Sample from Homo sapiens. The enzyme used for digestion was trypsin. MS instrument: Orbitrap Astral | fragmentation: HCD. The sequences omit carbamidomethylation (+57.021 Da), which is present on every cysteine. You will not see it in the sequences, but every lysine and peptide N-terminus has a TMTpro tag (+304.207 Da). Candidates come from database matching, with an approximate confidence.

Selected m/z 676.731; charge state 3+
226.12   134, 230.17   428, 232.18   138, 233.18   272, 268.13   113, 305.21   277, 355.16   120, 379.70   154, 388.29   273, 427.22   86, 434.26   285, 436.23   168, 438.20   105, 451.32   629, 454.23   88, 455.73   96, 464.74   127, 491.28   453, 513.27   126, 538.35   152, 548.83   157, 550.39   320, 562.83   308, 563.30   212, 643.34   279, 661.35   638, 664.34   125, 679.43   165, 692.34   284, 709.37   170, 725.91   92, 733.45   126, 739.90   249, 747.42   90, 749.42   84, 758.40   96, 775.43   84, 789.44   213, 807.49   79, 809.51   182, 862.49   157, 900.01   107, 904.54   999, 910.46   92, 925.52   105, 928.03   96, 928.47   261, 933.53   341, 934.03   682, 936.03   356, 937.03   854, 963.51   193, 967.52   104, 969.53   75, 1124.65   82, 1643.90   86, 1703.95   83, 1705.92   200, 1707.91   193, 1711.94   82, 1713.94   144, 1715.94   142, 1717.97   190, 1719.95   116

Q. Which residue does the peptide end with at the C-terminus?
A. That is lysine (K).

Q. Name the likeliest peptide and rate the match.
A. EEEKPQEVK
How sure: 99%

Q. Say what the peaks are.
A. 451.32 = y1, 550.39 = y2, 679.43 = y3, 807.49 = y4, 904.54 = y5, 733.45 = y7^2, 434.26 = b1, 563.30 = b2, 692.34 = b3, 1124.65 = b4, 562.83 = b4^2, 739.90 = b7^2, 789.44 = b8^2, 664.34 = a3, 355.16 = internal PQE, 454.23 = internal PQEV, 305.21 = intact tag

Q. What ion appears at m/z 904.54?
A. Ion: y5. m/z: 904.54. Corresponds to the last 5 residues (PQEVK), charge 1+.

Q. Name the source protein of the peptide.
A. Neurofilament heavy polypeptide (NEFH, P12036), residues 826 to 834.

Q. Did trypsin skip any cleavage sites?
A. It has none.

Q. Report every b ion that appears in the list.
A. b1, b2, b3, b4, b7 and b8.